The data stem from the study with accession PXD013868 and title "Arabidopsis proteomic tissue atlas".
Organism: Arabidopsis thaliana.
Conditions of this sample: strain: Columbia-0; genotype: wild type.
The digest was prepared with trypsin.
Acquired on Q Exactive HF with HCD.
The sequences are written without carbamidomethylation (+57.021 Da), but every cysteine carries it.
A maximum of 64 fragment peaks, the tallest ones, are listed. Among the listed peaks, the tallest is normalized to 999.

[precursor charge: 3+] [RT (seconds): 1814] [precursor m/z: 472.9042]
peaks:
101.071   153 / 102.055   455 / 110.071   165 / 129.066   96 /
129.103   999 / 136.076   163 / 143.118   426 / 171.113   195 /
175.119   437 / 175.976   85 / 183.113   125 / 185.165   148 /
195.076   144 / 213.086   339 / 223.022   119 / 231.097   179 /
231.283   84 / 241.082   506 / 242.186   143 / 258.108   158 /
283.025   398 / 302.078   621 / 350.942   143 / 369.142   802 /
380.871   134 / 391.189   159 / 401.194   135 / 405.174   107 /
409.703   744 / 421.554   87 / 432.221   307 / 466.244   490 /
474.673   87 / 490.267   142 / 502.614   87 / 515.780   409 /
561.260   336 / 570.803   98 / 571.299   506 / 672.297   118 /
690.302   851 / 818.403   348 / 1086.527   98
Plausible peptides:
* EEQVLKEEQER (firm)
Theoretical neutral mass: 1415.6892 Da
Cleavages seen: 7 of 10
Stretches of unproven order: E1-Q3, Q9-E10
Fragment annotation: 690.302 y_5+, 369.142 b_3-H2O+, 409.703 y_6++, 241.082 b_2-H2O+, 571.299 y_9-NH3++, 466.244 y_7++, 102.055 a_1+, 175.119 y_1+, 515.780 y_8++, 818.403 y_6+, 561.260 y_4+, 432.221 y_3+, 231.097 a_2+, 258.108 int(EQ), 101.071 imm Q, 242.186 int(LK), 401.194 y_6-NH3++, 672.297 y_5-H2O+, 570.803 y_9-H2O++